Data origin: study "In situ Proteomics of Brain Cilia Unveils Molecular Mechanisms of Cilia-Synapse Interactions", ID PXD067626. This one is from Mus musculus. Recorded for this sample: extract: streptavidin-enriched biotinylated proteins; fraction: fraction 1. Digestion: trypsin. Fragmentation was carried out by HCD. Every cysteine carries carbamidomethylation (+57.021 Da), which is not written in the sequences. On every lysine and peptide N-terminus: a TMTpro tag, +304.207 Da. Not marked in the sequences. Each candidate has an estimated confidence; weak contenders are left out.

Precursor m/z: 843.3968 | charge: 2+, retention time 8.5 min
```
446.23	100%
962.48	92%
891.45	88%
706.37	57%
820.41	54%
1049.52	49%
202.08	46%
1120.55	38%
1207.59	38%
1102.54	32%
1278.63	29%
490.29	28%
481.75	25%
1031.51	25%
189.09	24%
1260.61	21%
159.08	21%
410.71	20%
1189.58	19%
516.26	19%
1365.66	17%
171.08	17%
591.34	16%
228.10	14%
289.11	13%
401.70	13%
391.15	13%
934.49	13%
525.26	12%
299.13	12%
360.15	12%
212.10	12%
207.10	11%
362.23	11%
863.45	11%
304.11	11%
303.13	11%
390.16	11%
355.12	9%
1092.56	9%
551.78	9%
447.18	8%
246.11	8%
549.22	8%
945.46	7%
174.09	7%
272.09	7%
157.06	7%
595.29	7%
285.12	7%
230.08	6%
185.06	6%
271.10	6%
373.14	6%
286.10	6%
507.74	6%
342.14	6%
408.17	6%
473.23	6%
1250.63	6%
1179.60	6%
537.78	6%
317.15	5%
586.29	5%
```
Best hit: GQTN[Deamidated]NAASASASNST
Assignment confidence: near certain, 98%
Formula: C59[13C]7H109N19[15N]2O30
Calculated mass: 1684.7825 Da
Error: -2.0 ppm
Matched intensity: 73%
Cleavages seen: 13 of 14
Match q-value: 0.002
Protein's organism: Mus musculus
Neutral mass: 1684.779 Da
Peak annotations: int AS 159.08, int SN-CO 174.09, y2-H2O 189.09, int SN 202.08, y2 207.10, int SAS-H2O 228.10, int N[Deamidated]N 230.08, int SAS 246.11, int SNS-H2O 271.10, int SNS 289.11, y3-H2O 303.13, y3-NH3 304.11, int ASAS 317.15, int SASN 360.15, b1 362.23, y4-H2O 390.16, y4-NH3 391.15, y4 408.17, b2 490.29, y6-NH3 549.22, b3 591.34, b4 706.37, b5 820.41, a6 863.45, b6 891.45, a7 934.49, b7-NH3 945.46, b7 962.48, b8-H2O 1031.51, b8 1049.52, a9 1092.56, b9-H2O 1102.54, b9 1120.55, a10 1179.60, b10-H2O 1189.58, b10 1207.59, a11 1250.63, b11-H2O 1260.61, b11 1278.63, b12 1365.66